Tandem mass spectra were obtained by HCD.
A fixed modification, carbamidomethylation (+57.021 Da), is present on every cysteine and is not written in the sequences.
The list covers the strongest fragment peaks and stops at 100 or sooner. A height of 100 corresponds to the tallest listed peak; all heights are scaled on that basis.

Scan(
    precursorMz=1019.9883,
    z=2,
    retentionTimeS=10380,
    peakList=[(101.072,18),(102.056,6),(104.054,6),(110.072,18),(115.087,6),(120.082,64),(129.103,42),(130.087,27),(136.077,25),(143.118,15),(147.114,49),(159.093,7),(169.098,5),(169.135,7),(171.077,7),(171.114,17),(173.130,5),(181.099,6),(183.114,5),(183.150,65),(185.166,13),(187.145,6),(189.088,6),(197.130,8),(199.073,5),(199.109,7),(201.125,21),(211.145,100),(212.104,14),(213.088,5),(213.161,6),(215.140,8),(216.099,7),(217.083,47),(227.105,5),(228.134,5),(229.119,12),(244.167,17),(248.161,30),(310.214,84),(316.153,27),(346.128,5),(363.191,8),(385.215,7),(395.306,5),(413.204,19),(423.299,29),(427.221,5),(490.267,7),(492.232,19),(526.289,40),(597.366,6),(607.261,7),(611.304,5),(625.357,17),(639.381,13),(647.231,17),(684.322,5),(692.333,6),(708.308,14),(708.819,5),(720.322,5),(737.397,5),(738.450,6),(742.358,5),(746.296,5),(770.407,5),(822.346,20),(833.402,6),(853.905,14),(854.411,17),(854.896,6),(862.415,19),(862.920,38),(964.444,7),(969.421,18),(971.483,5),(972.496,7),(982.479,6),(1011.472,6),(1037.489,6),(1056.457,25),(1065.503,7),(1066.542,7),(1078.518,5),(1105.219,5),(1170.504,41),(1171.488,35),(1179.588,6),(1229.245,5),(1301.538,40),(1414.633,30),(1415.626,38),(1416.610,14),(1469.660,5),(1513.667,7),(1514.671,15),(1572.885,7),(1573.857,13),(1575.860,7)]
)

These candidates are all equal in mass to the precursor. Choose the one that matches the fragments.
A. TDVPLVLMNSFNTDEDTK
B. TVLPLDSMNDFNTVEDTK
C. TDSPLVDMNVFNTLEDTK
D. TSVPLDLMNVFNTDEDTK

A: TDVPLVLMNSFNTDEDTK.

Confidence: 0.99
Marked peaks: y1 at 147.114, y2 at 248.161, y3 at 363.191, y4 at 492.232, y5 at 607.261, y6 at 708.308, y7 at 822.346, y8 at 969.421, y9 at 1056.457, y10 at 1170.504, y11 at 1301.538, y12 at 1414.633, y15++ at 862.415, b2 at 217.083, b3 at 316.153, b4 at 413.204, b5 at 526.289, b6 at 625.357, b7 at 738.450, y1-H2O at 129.103, y1-NH3 at 130.087, y15-NH3++ at 853.905, b2-H2O at 199.073, a2 at 189.088, a6 at 597.366, parent-NH3++ at 1011.472, internal-VPL at 310.214, internal-TDE at 346.128, internal-PLVL at 423.299, imm(E) at 102.056, imm(M) at 104.054, imm(F) at 120.082, y15-NH3++ M+1 at 854.411, y15++ M+1 at 862.920, y12 M+1 at 1415.626